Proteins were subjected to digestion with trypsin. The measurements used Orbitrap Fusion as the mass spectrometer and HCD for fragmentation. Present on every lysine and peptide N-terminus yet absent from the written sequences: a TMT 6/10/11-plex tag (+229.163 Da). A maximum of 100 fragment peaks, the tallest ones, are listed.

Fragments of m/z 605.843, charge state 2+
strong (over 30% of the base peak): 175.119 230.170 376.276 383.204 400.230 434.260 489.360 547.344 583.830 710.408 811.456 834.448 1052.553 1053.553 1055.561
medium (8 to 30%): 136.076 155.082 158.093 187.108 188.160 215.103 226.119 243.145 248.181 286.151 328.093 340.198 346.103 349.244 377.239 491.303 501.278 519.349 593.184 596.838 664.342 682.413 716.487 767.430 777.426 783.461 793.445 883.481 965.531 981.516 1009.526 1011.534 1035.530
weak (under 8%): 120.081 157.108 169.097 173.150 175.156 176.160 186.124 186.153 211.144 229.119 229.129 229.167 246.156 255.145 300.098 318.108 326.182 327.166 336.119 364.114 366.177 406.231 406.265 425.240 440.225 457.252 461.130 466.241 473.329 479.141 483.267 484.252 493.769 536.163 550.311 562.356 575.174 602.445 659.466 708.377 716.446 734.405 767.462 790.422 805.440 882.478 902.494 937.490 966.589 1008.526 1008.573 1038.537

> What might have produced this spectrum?
FGLYTPGAR
Match confidence: confident, 99%

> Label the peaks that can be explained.
175.12 = y1; 246.16 = y2; 400.23 = y4; 501.28 = y5; 664.34 = y6; 777.43 = y7; 834.45 = y8; 377.24 = b1; 434.26 = b2; 547.34 = b3; 710.41 = b4; 811.46 = b5; 965.53 = b7; 157.11 = y1-H2O; 158.09 = y1-NH3; 229.13 = y2-NH3; 286.15 = y3-NH3; 383.20 = y4-NH3; 483.27 = y5-H2O; 484.25 = y5-NH3; 793.45 = b5-H2O; 349.24 = a1; 406.27 = a2; 519.35 = a3; 682.41 = a4; 783.46 = a5; 596.84 = prec-H2O(2+); 155.08 = PG internal; 226.12 = PGA internal; 327.17 = TPGA internal; 120.08 = immonium F; 136.08 = immonium Y; 230.17 = whole tag

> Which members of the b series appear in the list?
b1, b2, b3, b4, b5 and b7.